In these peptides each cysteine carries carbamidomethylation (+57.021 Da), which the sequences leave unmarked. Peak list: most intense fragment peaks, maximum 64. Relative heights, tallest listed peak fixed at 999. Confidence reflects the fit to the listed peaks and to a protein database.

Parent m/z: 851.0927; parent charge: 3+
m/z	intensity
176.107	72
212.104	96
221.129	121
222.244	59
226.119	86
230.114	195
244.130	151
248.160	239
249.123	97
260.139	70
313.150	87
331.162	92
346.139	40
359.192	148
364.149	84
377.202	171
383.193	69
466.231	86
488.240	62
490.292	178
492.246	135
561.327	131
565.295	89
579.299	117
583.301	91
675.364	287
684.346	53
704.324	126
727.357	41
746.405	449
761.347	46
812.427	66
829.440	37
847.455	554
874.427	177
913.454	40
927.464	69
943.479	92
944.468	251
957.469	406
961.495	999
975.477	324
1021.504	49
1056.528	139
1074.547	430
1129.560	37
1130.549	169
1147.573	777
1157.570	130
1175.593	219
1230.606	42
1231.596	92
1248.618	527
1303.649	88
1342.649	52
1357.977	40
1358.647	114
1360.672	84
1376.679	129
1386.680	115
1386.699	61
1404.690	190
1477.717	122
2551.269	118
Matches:
- FTDKPN(deam)GLTVTQTWNTANALETK, 98%
Calculated monoisotopic mass: 2550.2602 Da
Species: Sordaria macrospora
Fragment annotation: 212.104 = internal TQ-H2O, 221.129 = a2, 230.114 = internal TQ, 244.130 = internal DK, 248.160 = y2, 249.123 = b2, 313.150 = internal TQT-H2O, 331.162 = internal TQT, 346.139 = b3-H2O, 359.192 = y3-H2O, 364.149 = b3, 377.202 = y3, 383.193 = internal PN(deam)GL, 488.240 = b9++, 490.292 = y4, 492.246 = b4, 561.327 = y5, 579.299 = b11-H2O++, 675.364 = y6, 704.324 = b6, 746.405 = y7, 761.347 = b7, 829.440 = y8-H2O, 847.455 = y8, 874.427 = b8, 943.479 = y9-H2O, 944.468 = y9-NH3, 957.469 = b9-H2O, 961.495 = y9, 975.477 = b9, 1021.504 = y19-H2O++, 1056.528 = b10-H2O, 1074.547 = b10, 1129.560 = y10-H2O, 1130.549 = y10-NH3, 1147.573 = y10, 1157.570 = b11-H2O, 1175.593 = b11, 1230.606 = y11-H2O, 1231.596 = y11-NH3, 1248.618 = y11, 1303.649 = b12, 1376.679 = y12, 1386.699 = b13-H2O, 1404.690 = b13, 1477.717 = y13, 2551.269 = p

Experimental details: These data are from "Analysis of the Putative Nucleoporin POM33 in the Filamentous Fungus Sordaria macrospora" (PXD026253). Derived from Sordaria macrospora. Sample conditions: material: mycelium; medium: biomalt maize medium (BMM), liquid; time: 3 days growth; extract: anti-TagRFP-T pulldown, in-gel tryptic digest. Cleavage enzyme: trypsin. Data were collected on Q Exactive HF. Peaks come from MaxQuant's processed lists, in which most multiply charged fragments are given as 1+.